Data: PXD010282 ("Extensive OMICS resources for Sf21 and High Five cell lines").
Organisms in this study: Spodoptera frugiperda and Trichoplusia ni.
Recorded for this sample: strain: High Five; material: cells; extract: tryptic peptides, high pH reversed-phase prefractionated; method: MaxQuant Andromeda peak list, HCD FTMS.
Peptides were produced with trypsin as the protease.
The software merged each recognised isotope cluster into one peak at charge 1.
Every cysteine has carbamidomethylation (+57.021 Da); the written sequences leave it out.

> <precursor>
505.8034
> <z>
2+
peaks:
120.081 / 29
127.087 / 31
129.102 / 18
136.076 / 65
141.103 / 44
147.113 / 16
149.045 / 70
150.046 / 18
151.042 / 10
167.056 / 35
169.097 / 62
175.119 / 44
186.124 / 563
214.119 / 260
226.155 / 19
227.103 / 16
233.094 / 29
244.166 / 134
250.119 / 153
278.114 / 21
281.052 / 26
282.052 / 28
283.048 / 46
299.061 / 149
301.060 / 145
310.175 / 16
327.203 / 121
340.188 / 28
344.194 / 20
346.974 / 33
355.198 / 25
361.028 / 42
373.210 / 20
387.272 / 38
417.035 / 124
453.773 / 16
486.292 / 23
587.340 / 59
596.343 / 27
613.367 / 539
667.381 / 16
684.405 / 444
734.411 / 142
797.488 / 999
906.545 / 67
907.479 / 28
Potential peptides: {"NVLAPELVR": "99%"}
Mods: none
Calculated monoisotopic mass: 1009.5920 Da
Error: +0.2 ppm
Share of listed intensity explained: 66%
Protein: Importin-11 isoform X1 (LOC113503327, A0A7E5WLI0)
Residues: 424-432
Interpreted peaks: {"internal AP-CO": 141.10, "internal AP": 169.10, "y1": 175.12, "a2": 186.12, "b2": 214.12, "internal PE": 227.10, "b3-NH3": 310.18, "b3": 327.20, "internal PEL": 340.19, "y3": 387.27, "y5-NH3": 596.34, "y5": 613.37, "y6-NH3": 667.38, "y6": 684.41, "y7": 797.49}